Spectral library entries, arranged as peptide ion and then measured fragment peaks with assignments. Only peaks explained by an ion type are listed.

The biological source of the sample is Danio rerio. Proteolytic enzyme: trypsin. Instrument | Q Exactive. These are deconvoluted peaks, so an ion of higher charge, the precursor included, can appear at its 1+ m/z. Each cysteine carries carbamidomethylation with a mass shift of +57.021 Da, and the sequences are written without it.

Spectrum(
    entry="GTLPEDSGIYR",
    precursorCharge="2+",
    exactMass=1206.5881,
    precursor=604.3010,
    mzs=[102.055, 131.081, 136.076, 141.066, 158.092, 159.077, 175.119, 187.144, 197.128, 199.107, 215.139, 227.103, 254.149, 258.143, 272.161, 338.180, 342.129, 508.289, 525.263, 595.319, 710.346, 839.389, 918.431, 936.440],
    intensities=[4, 2, 10, 3, 2, 3, 11, 4, 4, 7, 4, 5, 11, 1, 3, 1, 3, 3, 1, 15, 18, 16, 5, 100],
    assignment=["immonium E", "a2+", "immonium Y", "b2-H2O+", "y1-NH3+", "b2+", "y1+", "TL-CO internal", "TL-H2O internal", "PE-CO internal", "TL internal", "PE internal", "b3-H2O+", "SGI internal", "b3+", "y2+", "PED internal", "y4+", "y9++", "y5+", "y6+", "y7+", "y8-H2O+", "y8+"]
)
Reliability: 99%

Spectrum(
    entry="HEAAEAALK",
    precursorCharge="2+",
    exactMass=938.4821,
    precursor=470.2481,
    mzs=[110.072, 129.102, 130.086, 143.081, 147.113, 201.086, 239.115, 249.097, 260.196, 267.109, 272.124, 305.135, 320.135, 331.234, 338.146, 343.160, 402.270, 409.180, 538.223, 602.352, 609.261, 652.301, 662.290, 673.386, 680.300, 785.402, 802.432, 939.491],
    intensities=[100, 49, 41, 6, 64, 5, 17, 14, 22, 34, 8, 5, 6, 7, 7, 6, 5, 10, 15, 3, 31, 5, 5, 27, 42, 5, 14, 63],
    assignment=["immonium H", "y1-H2O+", "y1-NH3+", "AA internal", "y1+", "EA internal", "a2+", "b2-H2O+", "y2+", "b2+", "EAA internal", "b6++", "b3-H2O+", "y3+", "b3+", "AAEA internal", "y4+", "b4+", "b5+", "y6+", "b6+", "a7+", "b7-H2O+", "y7+", "b7+", "y8-NH3+", "y8+", "precursor+"]
)
Reliability: 99%

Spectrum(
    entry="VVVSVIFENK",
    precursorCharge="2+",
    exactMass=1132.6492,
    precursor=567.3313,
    mzs=[102.055, 120.081, 129.102, 130.086, 147.113, 159.113, 169.097, 171.149, 185.165, 187.108, 199.144, 213.159, 244.128, 261.156, 268.167, 286.176, 298.210, 367.234, 372.189, 385.244, 390.199, 399.261, 537.266, 650.350, 749.413, 836.451, 935.518],
    intensities=[17, 71, 28, 12, 19, 4, 7, 100, 12, 20, 64, 5, 6, 27, 12, 5, 6, 8, 7, 3, 13, 3, 26, 21, 6, 35, 42],
    assignment=["immonium E", "immonium F", "y1-H2O+", "y1-NH3+", "y1+", "VS-CO internal", "VS-H2O internal", "a2+", "VI-CO internal", "VS internal", "b2+", "VI internal", "y2-NH3+", "y2+", "VVS-H2O internal", "VVS internal", "b3+", "b4-H2O+", "y3-H2O+", "b4+", "y3+", "VSVI internal", "y4+", "y5+", "y6+", "y7+", "y8+"]
)
Reliability: 99%